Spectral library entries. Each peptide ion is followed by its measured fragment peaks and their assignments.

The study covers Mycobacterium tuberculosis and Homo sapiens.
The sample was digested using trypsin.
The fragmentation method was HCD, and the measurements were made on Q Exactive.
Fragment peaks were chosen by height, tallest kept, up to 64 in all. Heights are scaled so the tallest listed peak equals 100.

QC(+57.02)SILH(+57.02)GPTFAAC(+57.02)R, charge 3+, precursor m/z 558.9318
101.071 12 a1
110.071 4 imm H
120.081 33 imm F
128.082 6
129.066 54
129.102 5
133.043 12 imm C(cam)
136.075 12
146.092 10
158.092 6 y1-NH3
167.092 100
173.128 14 internal-SI-CO
175.119 20 y1
181.060 8
199.144 6
201.123 8 internal-SI
223.083 5
243.091 13
244.074 19
250.082 5
252.109 11 internal-H(+57.02)G
268.092 9
271.086 6 b2-H2O
272.069 18 b2-NH3
280.177 5 internal-LH(+57.02)-CO
308.171 25 internal-LH(+57.02)
312.228 5
318.122 11 y2-NH3
335.143 6
341.090 5
358.117 6 b3-H2O
359.101 10 b3-NH3
365.192 7 internal-LH(+57.02)G
375.688 6
389.160 6 y3-NH3
389.686 24 b6-H2O++
406.186 24 y3
418.197 12 b7-H2O++
443.206 5
471.201 14 b4-H2O
477.223 36 y4
508.299 7
523.261 7
528.243 5 y9-H2O++
537.249 47 y9++
546.923 6
552.928 48 precursor-H2O+++
565.309 6
576.273 8
584.285 22 b5-H2O
593.792 33 y10++
624.290 27 y5
650.335 11 y11++
684.843 6 y12-H2O++
693.850 41 y12++
725.340 13 y6
773.863 7 y13++
779.351 5 b6-NH3
822.391 32 y7
836.374 8 b7-NH3
862.390 5 y8-NH3
879.413 77 y8
1016.463 5
1073.492 10 y9
Match probability: 90%

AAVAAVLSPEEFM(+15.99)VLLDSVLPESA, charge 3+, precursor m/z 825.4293
120.081 19 imm F
129.102 6
136.075 5
143.081 3 b2
147.112 10
171.113 7 internal-AV
177.087 22 y2
197.128 8
199.070 3
199.108 42 internal-PE-CO
199.180 5
200.138 4
211.143 6 internal-LP
214.118 6
227.102 90 internal-PE
228.134 7
242.150 30 b3
268.164 6
284.124 5
285.155 20
288.119 9 y3-H2O
296.123 3 internal-SPE-H2O
298.140 3
306.129 5 y3
313.187 28 b4
314.135 30 internal-SPE
339.202 8
341.216 4 internal-VAAV
355.233 6 internal-AAVL
356.143 6 internal-PEE
356.229 13 a5
367.234 3
384.224 58 b5
385.170 23 y4-H2O
397.207 6
403.182 100 y4
412.255 10
438.270 8
442.265 5
453.246 6
455.295 6 a6
483.293 31 b6
497.307 17
503.209 3 internal-PEEF
516.266 12 y5
525.336 6
569.268 5
584.336 8
596.375 16 b7
650.248 13 internal-PEEFM(+15.99)
658.320 5
683.407 12 b8
737.279 7
749.314 11 internal-PEEFM(+15.99)V
836.345 11
862.400 9
949.434 13
975.472 6
993.489 3
1038.542 3 b11
1062.504 7
1090.511 8
1092.545 6
1177.537 6
Match probability: 99%

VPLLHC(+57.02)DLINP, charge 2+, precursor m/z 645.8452
101.071 16
104.053 12
110.071 49 imm H
116.071 100 y1
120.081 40
129.102 45
130.065 40
130.086 14
136.076 45
142.061 19
143.118 24
147.113 23
157.133 26
159.092 53
169.075 15
169.134 15 a2
171.076 18
171.113 14
173.128 19
175.119 34
183.113 13
183.149 14
195.076 37
196.061 35
197.128 20 b2
199.180 13
201.123 28
212.103 17 y2-H2O
213.087 40 y2-NH3
224.103 12
228.134 15
229.117 14
230.113 28 y2
255.145 18
256.108 16
272.172 26
273.134 83
284.099 14
301.128 31
368.676 20
369.184 18
418.210 24 b7++
425.217 16
460.754 25
526.204 17 internal-LHC(+57.02)D
542.305 32
560.356 20 b5
639.290 15
656.397 12
736.342 20 internal-PLLHC(+57.02)D
742.418 16
743.425 20
800.407 17
801.410 29
835.414 36 b7
849.429 33
856.461 31
857.466 56
920.503 18 a8
948.493 67 b8
987.500 19
988.506 60
1061.580 21 b9
1176.619 12
Match probability: 99%

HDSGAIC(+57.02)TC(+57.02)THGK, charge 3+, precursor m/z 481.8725
101.071 5
110.071 90 imm H
116.016 6
126.055 62
127.086 5
129.102 45 y1-H2O
130.086 17 y1-NH3
133.042 52 imm C(cam)
136.075 6
138.054 29
144.065 9
147.112 21 y1
155.081 6
168.065 10
173.128 13
175.119 18
185.164 20
186.075 12
195.087 8
200.138 20
204.086 24
204.133 17 y2
227.101 9
239.113 7
251.154 18
253.092 31 b2
275.206 14
301.129 10
301.185 17
331.123 6 internal-DSGA
341.192 22 y3
355.196 6
369.153 6 a4
397.145 14 b4
420.718 13
432.181 7 y7++
434.199 5
438.191 6
440.187 22 a5
440.746 33
442.240 12 y4
446.747 9
447.242 6
450.171 8 b5-H2O
455.751 31
468.181 100 b5
501.301 46
548.240 11
553.272 13 a6
556.211 7
581.265 30 b6
602.269 16 y5
624.309 5
639.250 9
657.261 19
675.271 14
683.367 7
703.315 31 y6
737.298 7
751.318 9
760.393 41
840.429 12
863.346 25 y7
1040.545 5
Match probability: 99%